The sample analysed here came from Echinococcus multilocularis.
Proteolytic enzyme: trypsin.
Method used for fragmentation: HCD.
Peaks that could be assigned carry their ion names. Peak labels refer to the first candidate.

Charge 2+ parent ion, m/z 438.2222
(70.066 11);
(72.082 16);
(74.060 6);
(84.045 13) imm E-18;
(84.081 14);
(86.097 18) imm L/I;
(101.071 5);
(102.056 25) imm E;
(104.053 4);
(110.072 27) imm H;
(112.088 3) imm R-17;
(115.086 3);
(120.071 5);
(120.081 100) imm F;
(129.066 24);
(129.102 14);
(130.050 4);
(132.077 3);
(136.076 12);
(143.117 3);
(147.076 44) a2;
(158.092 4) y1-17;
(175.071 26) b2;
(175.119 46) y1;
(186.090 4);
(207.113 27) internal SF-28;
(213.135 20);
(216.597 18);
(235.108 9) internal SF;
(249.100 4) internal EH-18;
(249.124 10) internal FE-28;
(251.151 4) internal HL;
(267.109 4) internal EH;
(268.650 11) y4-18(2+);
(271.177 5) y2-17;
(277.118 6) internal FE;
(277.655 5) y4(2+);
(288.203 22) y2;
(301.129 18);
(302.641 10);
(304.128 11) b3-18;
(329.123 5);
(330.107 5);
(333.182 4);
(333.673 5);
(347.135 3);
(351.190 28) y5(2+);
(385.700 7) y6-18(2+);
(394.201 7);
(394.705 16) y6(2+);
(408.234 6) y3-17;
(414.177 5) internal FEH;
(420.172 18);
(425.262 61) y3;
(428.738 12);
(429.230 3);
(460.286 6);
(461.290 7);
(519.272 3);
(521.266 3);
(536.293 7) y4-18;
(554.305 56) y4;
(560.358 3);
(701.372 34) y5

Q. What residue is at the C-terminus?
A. R = arginine.

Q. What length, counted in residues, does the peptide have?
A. The peptide is 7 residues long.

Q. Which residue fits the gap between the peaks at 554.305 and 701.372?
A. The match is phenylalanine (F): gap 147.067, residue mass 147.068.

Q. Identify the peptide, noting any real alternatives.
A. SSFEHLR
Match probability: 0.99

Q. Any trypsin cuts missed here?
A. No site was missed.

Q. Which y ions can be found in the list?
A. y1, y2, y3, y4, y5 and y6.

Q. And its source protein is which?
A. TSP1 (EmuJ_000355800, B6VFH3), residues 138 to 144.

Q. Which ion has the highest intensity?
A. The m/z 120.081 peak is imm F, meaning the immonium ion of phenylalanine.